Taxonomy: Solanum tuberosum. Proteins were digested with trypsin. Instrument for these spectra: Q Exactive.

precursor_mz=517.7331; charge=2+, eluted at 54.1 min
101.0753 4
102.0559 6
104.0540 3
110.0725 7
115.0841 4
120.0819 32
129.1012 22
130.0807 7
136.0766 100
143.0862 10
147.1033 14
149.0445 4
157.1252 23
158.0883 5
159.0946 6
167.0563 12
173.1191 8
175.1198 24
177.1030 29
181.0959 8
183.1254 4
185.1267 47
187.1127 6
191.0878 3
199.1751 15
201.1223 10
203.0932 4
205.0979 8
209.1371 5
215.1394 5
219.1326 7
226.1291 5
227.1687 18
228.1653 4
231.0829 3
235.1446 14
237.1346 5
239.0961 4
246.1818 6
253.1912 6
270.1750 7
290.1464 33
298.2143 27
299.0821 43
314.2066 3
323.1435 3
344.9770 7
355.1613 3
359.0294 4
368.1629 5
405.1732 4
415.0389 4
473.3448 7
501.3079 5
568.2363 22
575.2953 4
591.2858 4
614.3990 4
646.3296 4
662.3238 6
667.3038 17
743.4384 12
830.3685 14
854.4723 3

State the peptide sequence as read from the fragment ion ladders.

A precursor at m/z 517.7331 with charge 2+ means a neutral mass of 1033.452 Da.

y ions in order from the C-terminus, measured from water plus a proton (19.018):
y1 175.1198: +156.1020 = R
y2 290.1464: +115.0266 = D
y3 405.1732: +115.0268 = D
y4 568.2363: +163.0631 = Y
y5 667.3038: +99.0675 = V
y6 830.3685: +163.0647 = Y
Gap from the last y ion to MH+: 204.09 = a gap consistent with F + G

b series, N-terminal end first, starting from the mass of a proton (1.007):
b2 205.0979: +204.0906 = a gap consistent with F + G
b3 368.1629: +163.0650 = Y

Result: [204.0906 Da]YVYDDR, incomplete where a mass is shown.

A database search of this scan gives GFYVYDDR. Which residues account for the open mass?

Gap 204.0906 -> GF (204.090)
The peptide's calculated mass is 1033.451 Da.

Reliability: secure
Marked peaks: 136.0766 [Imm-Y] | 290.1464 [y2] | 120.0819 [Imm-F] | 177.1030 [a2] | 175.1198 [y1] | 568.2363 [y4] | 667.3038 [y5] | 830.3685 [y6] | 205.0979 [b2] | 368.1629 [b3] | 405.1732 [y3]